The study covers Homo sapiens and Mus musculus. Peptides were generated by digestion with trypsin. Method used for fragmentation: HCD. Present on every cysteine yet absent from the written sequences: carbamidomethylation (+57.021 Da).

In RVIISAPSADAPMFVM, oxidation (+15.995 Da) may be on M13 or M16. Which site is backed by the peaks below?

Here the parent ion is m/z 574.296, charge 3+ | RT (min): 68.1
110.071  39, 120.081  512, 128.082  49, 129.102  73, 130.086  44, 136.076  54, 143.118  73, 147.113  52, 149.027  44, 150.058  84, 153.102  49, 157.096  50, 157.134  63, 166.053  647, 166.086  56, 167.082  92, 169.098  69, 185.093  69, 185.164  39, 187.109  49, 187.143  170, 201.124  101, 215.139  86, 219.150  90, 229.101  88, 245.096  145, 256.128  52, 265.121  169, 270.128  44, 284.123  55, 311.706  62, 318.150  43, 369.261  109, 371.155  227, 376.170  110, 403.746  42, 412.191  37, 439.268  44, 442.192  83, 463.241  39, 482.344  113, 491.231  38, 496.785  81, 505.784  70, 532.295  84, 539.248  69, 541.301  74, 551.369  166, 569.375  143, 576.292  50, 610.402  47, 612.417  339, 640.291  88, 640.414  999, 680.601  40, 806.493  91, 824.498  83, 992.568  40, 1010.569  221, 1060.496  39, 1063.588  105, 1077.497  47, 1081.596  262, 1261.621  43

site: M16 | peptide: RVIISAPSADAPMFVM(+15.99). y1 at 166.053, y2 at 265.121 and y3 at 412.191 can be matched with the modification on M16, but not with it on M13.

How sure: high, 99%
Identified fragments:
120.081	b2-NH3++
157.096	internal PS-CO
166.053	y1
167.082	internal PS-H2O
169.098	internal AP
185.093	internal PS
201.124	y2-CH4SO
229.101	internal PM
256.128	internal SAP
265.121	y2
284.123	internal DAP
311.706	b6-H2O++
369.261	b3
371.155	internal PSAD
376.170	internal PMF
403.746	b8-H2O++
412.191	y3
439.268	b9-H2O++
442.192	internal PSADA
482.344	b4
496.785	b10-H2O++
505.784	b10++
532.295	b11-H2O++
539.248	internal PSADAP
541.301	b11++
551.369	b5-H2O
569.375	b5
612.417	a6
640.291	y5
640.414	b6
806.493	b8-H2O
824.498	b8
992.568	b10-H2O
1010.569	b10
1063.588	b11-H2O
1081.596	b11